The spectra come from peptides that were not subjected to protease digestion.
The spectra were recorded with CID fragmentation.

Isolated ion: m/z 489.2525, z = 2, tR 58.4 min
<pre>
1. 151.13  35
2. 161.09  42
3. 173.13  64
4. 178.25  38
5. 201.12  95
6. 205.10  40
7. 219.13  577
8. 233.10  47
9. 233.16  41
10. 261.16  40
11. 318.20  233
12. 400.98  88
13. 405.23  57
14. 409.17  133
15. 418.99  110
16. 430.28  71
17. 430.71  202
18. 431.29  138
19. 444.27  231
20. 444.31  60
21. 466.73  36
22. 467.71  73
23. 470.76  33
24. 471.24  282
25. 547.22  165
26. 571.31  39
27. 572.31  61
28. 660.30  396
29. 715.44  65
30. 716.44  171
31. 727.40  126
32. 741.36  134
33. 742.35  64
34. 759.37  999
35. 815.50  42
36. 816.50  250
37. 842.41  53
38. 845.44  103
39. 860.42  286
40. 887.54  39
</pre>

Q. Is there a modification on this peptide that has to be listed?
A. No, nothing to report.

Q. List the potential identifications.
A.
1) TMADQIVTV | high

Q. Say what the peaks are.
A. y2-H2O 201.12; a2 205.10; y2 219.13; b2 233.10; y3 318.20; y4 431.29; b5 547.22; b6 660.30; y7-H2O 727.40; b7-H2O 741.36; b7-NH3 742.35; b7 759.37; b8-H2O 842.41; b8 860.42

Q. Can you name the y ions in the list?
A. y2, y3 and y4.

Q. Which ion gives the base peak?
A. Ion: b7. m/z: 759.37. Corresponds to the first 7 residues (TMADQIV), charge 1+.

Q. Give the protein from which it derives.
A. Syntaxin-binding protein 3 (STXBP3, O00186), residues 176 to 184.